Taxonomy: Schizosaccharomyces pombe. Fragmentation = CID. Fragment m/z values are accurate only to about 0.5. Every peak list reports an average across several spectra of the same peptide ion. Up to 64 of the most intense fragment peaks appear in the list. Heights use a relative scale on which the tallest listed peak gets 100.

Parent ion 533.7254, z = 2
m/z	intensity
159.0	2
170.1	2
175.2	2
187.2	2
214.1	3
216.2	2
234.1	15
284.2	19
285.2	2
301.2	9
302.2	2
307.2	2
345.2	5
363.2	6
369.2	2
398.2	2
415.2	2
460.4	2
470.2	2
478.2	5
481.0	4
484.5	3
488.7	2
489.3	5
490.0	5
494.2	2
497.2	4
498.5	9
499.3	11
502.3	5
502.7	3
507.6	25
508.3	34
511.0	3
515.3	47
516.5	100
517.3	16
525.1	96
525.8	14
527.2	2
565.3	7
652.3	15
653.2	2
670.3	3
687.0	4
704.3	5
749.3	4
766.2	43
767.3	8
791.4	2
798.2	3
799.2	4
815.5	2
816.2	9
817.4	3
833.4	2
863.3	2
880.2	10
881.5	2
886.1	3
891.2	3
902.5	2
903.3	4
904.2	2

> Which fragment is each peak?
234.1 [y2+], 363.2 [y3+], 478.2 [y4+], 565.3 [y5+], 652.3 [y6+], 766.2 [y7+], 880.2 [y8+], 301.2 [b2+], 415.2 [b3+], 502.3 [b4+], 704.3 [b6+], 833.4 [b7+], 345.2 [y3-H2O+], 749.3 [y7-NH3+], 284.2 [b2-NH3+], 398.2 [b3-NH3+], 816.2 [b7-NH3+], 903.3 [b8-NH3+], 525.1 [prec-H2O++], 653.2 [y6+ 13C], 767.3 [y7+ 13C], 904.2 [b8-NH3+ 13C]

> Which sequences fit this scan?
{"WNNSSDESK": 0.99}

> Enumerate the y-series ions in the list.
y2, y3, y4, y5, y6, y7 and y8.

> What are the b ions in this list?
b2, b3, b4, b6 and b7.